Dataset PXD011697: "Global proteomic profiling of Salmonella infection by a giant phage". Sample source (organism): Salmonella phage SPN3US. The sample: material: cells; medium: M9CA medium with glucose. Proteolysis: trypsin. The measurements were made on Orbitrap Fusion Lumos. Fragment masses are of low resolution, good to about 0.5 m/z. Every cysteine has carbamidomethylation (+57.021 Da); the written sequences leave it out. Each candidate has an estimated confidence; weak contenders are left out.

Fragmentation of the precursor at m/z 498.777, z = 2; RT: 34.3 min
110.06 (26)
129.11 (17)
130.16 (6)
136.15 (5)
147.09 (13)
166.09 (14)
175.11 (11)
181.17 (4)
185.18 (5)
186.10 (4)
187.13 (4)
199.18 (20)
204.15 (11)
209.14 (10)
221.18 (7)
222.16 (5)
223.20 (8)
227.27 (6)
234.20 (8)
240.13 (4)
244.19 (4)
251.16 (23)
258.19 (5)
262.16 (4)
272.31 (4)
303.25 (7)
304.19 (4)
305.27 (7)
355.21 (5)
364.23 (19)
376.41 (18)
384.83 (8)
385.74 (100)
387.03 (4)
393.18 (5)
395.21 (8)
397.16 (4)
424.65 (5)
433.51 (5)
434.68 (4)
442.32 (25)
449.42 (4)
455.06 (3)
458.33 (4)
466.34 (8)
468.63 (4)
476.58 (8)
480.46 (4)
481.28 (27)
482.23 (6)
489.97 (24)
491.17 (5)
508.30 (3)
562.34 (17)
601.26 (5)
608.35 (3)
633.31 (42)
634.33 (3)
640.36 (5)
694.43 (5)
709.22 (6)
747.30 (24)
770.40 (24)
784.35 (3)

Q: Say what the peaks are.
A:
147.09: y1
204.15: y2
305.27: y3
562.34: y6
633.31: y7
770.40: y8
385.74: y8^2+
442.32: y9^2+
227.27: b2
364.23: b3
129.11: y1-H2O
209.14: b2-H2O
199.18: a2
489.97: prec-H2O^2+
110.06: H immonium
634.33: y7 isotope

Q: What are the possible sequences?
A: {"ILHAADATGK": "99%"}

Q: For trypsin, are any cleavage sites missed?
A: No site was missed.